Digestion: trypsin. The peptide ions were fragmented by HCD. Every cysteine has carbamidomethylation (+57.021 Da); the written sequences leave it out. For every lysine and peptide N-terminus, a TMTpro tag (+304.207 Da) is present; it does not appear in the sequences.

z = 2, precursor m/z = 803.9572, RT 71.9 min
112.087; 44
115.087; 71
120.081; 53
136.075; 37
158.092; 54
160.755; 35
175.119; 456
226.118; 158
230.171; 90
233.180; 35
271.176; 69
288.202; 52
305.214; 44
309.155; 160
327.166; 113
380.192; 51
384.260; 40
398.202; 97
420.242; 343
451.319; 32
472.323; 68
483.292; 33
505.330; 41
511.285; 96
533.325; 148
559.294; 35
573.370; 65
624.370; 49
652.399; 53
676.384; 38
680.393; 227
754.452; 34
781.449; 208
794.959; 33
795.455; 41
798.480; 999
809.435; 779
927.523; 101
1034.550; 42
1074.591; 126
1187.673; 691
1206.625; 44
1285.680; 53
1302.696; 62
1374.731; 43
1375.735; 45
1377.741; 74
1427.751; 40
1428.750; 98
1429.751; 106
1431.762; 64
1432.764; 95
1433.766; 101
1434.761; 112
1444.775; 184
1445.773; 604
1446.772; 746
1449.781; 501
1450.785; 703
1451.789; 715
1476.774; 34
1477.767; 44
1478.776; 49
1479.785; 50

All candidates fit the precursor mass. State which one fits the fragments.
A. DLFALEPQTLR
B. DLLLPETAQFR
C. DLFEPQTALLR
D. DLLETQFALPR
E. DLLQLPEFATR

The answer is DLFEPQTALLR, option C.

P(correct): 0.99
What each peak is: imm(R-NH3) at 112.087, imm(F) at 120.081, y1-NH3+ at 158.092, y1+ at 175.119, internal PQ at 226.118, y2-NH3+ at 271.176, y2+ at 288.202, whole tag at 305.214, internal PQT-H2O at 309.155, internal PQT at 327.166, y3-NH3+ at 384.260, internal PQTA at 398.202, b1+ at 420.242, y4+ at 472.323, a2+ at 505.330, internal PQTAL at 511.285, b2+ at 533.325, y5+ at 573.370, internal PQTALL at 624.370, a3+ at 652.399, b3+ at 680.393, y7-NH3+ at 781.449, parent-H2O++ at 794.959, parent-H2O++ isotope at 795.455, y7+ at 798.480, b4+ at 809.435, y8+ at 927.523, b6+ at 1034.550, y9+ at 1074.591, y10+ at 1187.673, b8+ at 1206.625, b9-NH3+ at 1302.696